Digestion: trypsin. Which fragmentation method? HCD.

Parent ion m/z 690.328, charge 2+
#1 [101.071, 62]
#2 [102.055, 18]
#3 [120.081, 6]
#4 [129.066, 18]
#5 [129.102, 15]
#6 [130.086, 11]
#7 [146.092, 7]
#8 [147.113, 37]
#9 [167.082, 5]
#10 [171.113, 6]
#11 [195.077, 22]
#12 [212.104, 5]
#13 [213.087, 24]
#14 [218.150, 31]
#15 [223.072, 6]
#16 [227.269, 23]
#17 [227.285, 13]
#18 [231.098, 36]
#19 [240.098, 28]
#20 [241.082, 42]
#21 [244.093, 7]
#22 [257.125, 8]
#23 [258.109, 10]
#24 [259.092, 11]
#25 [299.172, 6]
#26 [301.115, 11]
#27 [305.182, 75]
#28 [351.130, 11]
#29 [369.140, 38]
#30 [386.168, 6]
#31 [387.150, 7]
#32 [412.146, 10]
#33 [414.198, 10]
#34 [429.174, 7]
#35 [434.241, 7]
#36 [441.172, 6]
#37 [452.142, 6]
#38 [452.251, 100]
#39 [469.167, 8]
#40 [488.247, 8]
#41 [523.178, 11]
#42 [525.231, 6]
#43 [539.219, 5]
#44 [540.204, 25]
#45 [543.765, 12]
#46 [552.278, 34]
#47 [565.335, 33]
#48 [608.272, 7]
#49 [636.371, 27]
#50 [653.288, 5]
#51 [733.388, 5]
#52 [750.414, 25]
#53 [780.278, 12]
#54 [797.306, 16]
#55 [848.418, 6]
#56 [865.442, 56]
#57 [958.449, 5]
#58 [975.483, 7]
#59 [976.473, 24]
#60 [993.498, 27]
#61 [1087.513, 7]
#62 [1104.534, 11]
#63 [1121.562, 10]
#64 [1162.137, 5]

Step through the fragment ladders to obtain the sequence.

The precursor appears at m/z 690.328 with charge 2+; its neutral mass is 1378.641 Da.

y ladder as read from the C-terminus, with water plus a proton (19.018) as the base:
y1 147.113: +128.095 = K
y2 218.150: +71.037 = A
y3 305.182: +87.032 = S
y4 452.251: +147.069 = F
y5 565.335: +113.084 = L/I
y6 636.371: +71.036 = A
y7 750.414: +114.043 = N
y8 865.442: +115.028 = D
y9 993.498: +128.056 = Q
y10 1121.562: +128.064 = Q
The gap from the last y ion to the whole peptide (MH+) is 258.09, which corresponds to a gap consistent with E + E

b ions in order from the N-terminus, measured from a proton (1.007):
b2 259.092: +258.085 = a gap consistent with E + E
b3 387.150: +128.058 = Q

Together the steps give [gap 258.085]QQDNALFSAK, with each open stretch written as its mass. Leu and Ile weigh the same, so both are written L.

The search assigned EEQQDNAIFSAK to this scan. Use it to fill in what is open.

The gap of 258.085 is EE, calculated 258.085.
Whole peptide: calculated 1378.636 Da, measured 1378.641.

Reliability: confident
Peak identities: 101.071 immonium Q; 102.055 a1; 120.081 immonium F; 129.102 y1-H2O; 130.086 y1-NH3; 147.113 y1; 218.150 y2; 231.098 a2; 240.098 EQ-H2O internal; 241.082 b2-H2O; 244.093 QD internal; 257.125 QQ internal; 258.109 EQ internal; 259.092 b2; 299.172 NAI internal; 301.115 DNA internal; 305.182 y3; 369.140 b3-H2O; 386.168 EQQ internal; 387.150 b3; 414.198 DNAI internal; 429.174 QDNA internal; 434.241 y4-H2O; 452.251 y4; 488.247 y9-H2O 2+; 552.278 y10-H2O 2+; 565.335 y5; 636.371 y6; 733.388 y7-NH3; 750.414 y7; 797.306 b7-H2O; 848.418 y8-NH3; 865.442 y8; 975.483 y9-H2O; 976.473 y9-NH3; 993.498 y9; 1104.534 y10-NH3; 1121.562 y10